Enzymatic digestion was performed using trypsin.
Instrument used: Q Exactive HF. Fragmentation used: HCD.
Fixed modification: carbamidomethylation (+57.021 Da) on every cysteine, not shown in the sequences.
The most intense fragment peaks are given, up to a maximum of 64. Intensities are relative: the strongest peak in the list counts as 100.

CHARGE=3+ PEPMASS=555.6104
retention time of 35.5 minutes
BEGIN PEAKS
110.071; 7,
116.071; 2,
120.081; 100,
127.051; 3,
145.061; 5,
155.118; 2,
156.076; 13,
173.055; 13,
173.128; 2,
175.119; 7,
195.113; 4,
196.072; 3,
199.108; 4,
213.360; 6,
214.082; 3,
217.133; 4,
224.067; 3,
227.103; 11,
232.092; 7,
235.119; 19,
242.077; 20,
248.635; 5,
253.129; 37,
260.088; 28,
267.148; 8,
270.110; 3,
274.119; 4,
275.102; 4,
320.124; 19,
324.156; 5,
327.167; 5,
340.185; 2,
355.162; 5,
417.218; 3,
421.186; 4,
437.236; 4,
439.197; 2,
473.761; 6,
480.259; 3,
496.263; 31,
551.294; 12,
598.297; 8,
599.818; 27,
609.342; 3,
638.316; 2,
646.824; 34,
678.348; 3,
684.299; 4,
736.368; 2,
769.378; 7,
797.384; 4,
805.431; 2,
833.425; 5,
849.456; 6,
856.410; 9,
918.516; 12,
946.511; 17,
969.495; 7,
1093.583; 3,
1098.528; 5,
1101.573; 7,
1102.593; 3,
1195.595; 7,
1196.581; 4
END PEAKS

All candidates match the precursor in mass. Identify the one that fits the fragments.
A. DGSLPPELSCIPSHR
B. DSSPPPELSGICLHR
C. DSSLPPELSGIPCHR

Option: A; peptide: DGSLPPELSCIPSHR. b and y ions that find a matching peak: 13 for A, 1 for B and 1 for C.

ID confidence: fairly confident, 90%
Assignments:
- y1, 175.119
- y4, 496.263
- y4++, 248.635
- y5, 609.342
- y6, 769.378
- y7, 856.410
- y8, 969.495
- y9, 1098.528
- y10, 1195.595
- y10++, 598.297
- y11++, 646.824
- b2, 173.055
- b3, 260.088
- y11-NH3++, 638.316
- b3-H2O, 242.077
- b4-H2O, 355.162
- a2, 145.061
- a3, 232.092
- internal-PPE, 324.156
- internal-PEL, 340.185
- internal-PPELSC, 684.299
- imm H, 110.071